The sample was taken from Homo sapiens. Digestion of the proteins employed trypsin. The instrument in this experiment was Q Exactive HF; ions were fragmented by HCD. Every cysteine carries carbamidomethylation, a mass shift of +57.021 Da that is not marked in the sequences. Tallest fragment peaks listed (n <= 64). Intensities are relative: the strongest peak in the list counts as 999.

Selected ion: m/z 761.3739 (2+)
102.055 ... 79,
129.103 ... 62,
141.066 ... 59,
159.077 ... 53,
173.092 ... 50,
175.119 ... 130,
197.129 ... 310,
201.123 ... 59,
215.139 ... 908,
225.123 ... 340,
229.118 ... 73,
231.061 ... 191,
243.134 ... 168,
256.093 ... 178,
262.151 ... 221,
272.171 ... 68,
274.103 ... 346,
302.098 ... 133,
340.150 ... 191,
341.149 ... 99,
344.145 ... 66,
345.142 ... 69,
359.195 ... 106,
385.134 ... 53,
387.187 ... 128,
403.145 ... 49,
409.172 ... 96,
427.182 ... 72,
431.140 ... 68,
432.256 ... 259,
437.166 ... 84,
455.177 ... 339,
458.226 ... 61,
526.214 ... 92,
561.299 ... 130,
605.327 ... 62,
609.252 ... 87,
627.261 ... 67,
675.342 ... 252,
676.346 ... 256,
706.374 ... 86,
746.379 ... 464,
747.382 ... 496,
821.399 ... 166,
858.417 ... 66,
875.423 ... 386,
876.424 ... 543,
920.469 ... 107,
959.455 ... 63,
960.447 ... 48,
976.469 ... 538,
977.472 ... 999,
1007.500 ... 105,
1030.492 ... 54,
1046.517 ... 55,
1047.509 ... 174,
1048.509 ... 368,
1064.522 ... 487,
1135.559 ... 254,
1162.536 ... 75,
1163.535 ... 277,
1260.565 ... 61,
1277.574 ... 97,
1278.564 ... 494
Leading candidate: ASDLAGSVDTGSAGSVK (very high, 99%)
Theoretical neutral mass: 1520.7318 Da; Matched intensity: 18%; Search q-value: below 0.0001; From protein: Caskin-1 (CASKIN1, Q8WXD9); Protein positions: 986-1002; Organism: Homo sapiens; Measured neutral mass: 1520.733 Da; Residues whose order the peaks leave open: A1-S2, G11-K17
Annotation: y1-H2O 129.103 | b2-H2O 141.066 | b2 159.077 | b3-H2O 256.093 | b3 274.103 | a4 359.195 | b4 387.187 | b5 458.226 | y7 605.327 | y8 706.374 | y9 821.399 | y10 920.469 | y11 1007.500 | y12-H2O 1046.517 | y12 1064.522 | y13 1135.559
Likely interfering peptide: ELDDATEANEGLSR, charge 2, m/z 760.35; its peaks: y1 175.119 | b2 243.134 | y2 262.151 | y4 432.256 | y5 561.299 | y6 675.342 | y7 746.379 | y8 875.423 | y9 976.469 | y10 1047.509 | y11 1162.536